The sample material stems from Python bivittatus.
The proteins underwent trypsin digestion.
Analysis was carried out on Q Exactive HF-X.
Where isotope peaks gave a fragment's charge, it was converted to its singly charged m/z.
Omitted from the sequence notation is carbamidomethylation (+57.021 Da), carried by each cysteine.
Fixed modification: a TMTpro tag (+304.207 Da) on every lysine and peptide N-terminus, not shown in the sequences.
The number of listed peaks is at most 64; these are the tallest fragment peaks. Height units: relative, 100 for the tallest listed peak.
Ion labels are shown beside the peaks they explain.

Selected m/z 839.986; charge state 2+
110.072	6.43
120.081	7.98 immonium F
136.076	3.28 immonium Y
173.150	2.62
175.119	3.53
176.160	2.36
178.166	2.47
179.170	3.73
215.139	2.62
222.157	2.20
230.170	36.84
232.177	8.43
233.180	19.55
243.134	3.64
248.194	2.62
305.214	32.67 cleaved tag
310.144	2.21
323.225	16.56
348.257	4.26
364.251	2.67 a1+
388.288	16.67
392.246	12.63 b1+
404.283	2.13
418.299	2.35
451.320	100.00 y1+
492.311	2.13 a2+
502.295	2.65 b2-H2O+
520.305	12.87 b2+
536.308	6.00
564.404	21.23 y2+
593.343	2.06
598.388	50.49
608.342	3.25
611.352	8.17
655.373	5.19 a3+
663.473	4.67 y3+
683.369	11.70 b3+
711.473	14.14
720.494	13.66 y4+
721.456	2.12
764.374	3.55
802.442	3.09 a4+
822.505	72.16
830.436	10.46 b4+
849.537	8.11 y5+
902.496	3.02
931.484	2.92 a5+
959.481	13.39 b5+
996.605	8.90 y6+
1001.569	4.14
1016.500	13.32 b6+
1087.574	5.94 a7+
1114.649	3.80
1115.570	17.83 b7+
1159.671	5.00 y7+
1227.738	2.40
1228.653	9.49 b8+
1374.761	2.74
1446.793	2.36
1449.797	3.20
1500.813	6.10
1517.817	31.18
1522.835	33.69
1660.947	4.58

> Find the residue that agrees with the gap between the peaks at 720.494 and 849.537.
Spacing 129.043 -> glutamate (E), residue mass 129.043.

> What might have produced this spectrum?
SQYFEGVLK, almost certain

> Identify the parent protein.
5'-AMP-activated protein kinase subunit gamma-1 (PRKAG1, A0A9F5IP72), residues 299 to 307.

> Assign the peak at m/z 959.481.
At m/z 959.481: b5+, corresponding to the first 5 residues (SQYFE), charge 1+.